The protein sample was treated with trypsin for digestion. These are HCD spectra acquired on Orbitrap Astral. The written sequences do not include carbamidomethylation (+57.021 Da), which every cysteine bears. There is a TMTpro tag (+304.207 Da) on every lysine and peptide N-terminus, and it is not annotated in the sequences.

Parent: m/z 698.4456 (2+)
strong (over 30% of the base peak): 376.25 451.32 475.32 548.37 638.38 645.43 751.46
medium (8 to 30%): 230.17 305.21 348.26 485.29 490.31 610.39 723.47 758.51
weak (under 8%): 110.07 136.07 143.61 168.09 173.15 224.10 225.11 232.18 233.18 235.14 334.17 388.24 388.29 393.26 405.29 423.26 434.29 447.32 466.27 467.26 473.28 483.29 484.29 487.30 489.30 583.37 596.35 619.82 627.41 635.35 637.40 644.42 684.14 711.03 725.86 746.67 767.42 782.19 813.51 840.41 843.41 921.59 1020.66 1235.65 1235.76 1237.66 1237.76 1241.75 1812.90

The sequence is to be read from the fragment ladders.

The precursor at m/z 698.4456 with charge 2+ has a neutral mass of 1394.877 Da.

The y ladder begins at 19.018 (water plus a proton) and is read from the C-terminus:
y1 451.32: +432.30 = K(+304.21)
y2 548.37: +97.05 = P
y3 645.43: +97.06 = P
y4 758.51: +113.08 = L/I
Gap between the last y ion and the whole peptide (MH+): 637.37 = tentatively F + W, after taking off the terminal +304.21, order unknown

b ions: N-terminus first, starting mass one proton (1.007):
b1 376.25: +375.24 = A with the terminal +304.21
b2 475.32: +99.07 = V
b3 638.38: +163.06 = Y
b4 751.46: +113.08 = L/I
Between the last b ion and the whole peptide (MH+ - H2O): 626.41 = residues not identified by this step

It matches AVYLPPK, which is 1394.878 Da by calculation. The mass differences alone cannot distinguish L from I.

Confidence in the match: 0.99
Peak annotations: y1 451.32, y2 548.37, y3 645.43, y4 758.51, b1 376.25, b2 475.32, b3 638.38, b4 751.46, y3-H2O 627.41, a1 348.26, a2 447.32, a3 610.39, a4 723.47, imm. Y 136.07, whole tag 305.21